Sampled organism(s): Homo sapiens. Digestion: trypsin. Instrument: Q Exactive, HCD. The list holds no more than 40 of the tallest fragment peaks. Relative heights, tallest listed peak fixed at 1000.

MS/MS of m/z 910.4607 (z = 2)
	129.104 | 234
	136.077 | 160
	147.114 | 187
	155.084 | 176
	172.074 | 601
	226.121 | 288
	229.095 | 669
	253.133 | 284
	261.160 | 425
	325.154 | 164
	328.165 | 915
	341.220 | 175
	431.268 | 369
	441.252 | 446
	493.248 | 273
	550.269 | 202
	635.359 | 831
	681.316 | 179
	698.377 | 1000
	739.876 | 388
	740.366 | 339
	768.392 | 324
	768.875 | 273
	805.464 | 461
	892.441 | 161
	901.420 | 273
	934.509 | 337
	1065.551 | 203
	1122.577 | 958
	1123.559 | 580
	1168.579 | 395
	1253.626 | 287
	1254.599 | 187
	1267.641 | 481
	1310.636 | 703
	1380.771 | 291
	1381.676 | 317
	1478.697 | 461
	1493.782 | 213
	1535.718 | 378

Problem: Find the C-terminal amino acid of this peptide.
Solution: Lysine (K)

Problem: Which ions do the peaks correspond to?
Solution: 1122.577: y(11); 635.359: y(6); 1310.636: y(13); 172.074: b(2); 805.464: y(8); 261.160: y(2); 739.876: y(15)^2; 431.268: y(4); 934.509: y(9); 1381.676: y(14); 226.121: int. GPA; 1253.626: y(12); 493.248: b(6)-17; 129.104: y(1)-18; 1065.551: y(10); 550.269: b(7)-17; 147.114: y(1); 681.316: b(8)-17; 155.084: int. GP; 325.154: b(4)-17

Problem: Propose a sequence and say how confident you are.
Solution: GNIGPAGMGMEGIGFGINK [confident]